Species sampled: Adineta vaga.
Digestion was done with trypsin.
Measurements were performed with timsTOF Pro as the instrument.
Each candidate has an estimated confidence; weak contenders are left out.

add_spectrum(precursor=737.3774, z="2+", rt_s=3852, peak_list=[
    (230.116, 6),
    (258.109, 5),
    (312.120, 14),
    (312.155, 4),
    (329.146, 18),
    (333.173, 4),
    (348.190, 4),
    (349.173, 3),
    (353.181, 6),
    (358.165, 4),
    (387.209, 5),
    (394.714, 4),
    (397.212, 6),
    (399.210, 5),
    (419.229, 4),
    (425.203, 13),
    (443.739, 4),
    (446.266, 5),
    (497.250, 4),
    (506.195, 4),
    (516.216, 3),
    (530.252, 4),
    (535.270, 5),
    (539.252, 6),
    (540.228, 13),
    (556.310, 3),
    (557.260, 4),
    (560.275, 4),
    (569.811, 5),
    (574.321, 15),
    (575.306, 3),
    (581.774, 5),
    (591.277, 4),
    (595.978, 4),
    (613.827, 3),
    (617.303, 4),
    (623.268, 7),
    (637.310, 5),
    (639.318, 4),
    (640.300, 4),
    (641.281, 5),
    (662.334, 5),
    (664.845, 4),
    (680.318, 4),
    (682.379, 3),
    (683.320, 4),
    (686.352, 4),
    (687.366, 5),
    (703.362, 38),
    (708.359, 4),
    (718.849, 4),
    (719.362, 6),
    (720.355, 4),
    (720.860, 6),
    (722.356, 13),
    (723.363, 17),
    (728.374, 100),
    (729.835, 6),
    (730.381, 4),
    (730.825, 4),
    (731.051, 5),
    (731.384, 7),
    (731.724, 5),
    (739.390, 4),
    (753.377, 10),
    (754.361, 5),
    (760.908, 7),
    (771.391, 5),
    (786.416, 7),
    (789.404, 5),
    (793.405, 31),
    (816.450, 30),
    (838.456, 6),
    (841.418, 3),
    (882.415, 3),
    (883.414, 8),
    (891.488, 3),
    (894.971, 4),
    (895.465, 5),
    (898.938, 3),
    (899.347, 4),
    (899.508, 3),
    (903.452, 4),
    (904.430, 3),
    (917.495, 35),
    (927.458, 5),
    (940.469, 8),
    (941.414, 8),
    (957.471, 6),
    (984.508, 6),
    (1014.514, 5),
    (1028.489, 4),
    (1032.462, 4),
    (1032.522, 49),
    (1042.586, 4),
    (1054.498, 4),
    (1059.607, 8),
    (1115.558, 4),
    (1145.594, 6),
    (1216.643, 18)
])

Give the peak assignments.
333.173 y(3)+, 446.266 y(4)+, 574.321 y(5)+, 703.362 y(6)+, 816.450 y(7)+, 917.495 y(8)+, 1032.522 y(9)+, 1145.594 y(10)+, 1216.643 y(11)+, 258.109 b(2)+, 329.146 b(3)+, 557.260 b(5)+, 771.391 b(7)+, 1028.489 b(9)+, 556.310 y(5)-H2O+, 1014.514 y(9)-H2O+, 312.120 b(3)-NH3+, 425.203 b(4)-NH3+, 539.252 b(5)-H2O+, 540.228 b(5)-NH3+, 640.300 b(6)-H2O+, 641.281 b(6)-NH3+, 753.377 b(7)-H2O+, 754.361 b(7)-NH3+, 882.415 b(8)-H2O+, 883.414 b(8)-NH3+, 230.116 a(2)+, 728.374 p-H2O++

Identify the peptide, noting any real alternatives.
1) QEALDTIEQLADK - 99%

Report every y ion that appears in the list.
y3, y4, y5, y6, y7, y8, y9, y10 and y11.